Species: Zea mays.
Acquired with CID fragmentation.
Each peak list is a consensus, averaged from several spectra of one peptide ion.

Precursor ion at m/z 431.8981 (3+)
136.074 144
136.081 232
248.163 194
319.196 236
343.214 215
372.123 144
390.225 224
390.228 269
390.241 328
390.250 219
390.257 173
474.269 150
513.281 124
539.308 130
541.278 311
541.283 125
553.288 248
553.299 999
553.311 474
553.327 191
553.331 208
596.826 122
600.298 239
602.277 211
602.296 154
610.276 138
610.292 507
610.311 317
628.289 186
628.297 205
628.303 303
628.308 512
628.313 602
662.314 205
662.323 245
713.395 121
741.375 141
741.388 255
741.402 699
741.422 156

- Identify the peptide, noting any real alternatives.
  TDRPASLYAATK
Estimated confidence: very high, 99%

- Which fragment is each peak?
  248.163 = y2; 319.196 = y3; 390.241 = y4; 553.299 = y5; 539.308 = y10^2; 596.826 = y11^2; 541.278 = b5; 628.303 = b6; 741.388 = b7; 610.292 = b6-H2O; 513.281 = a5; 713.395 = a7; 136.074 = imm Y

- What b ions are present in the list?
  b5, b6 and b7.

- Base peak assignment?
  For m/z 553.299, the assignment is y5: the last 5 residues (YAATK), charge 1+.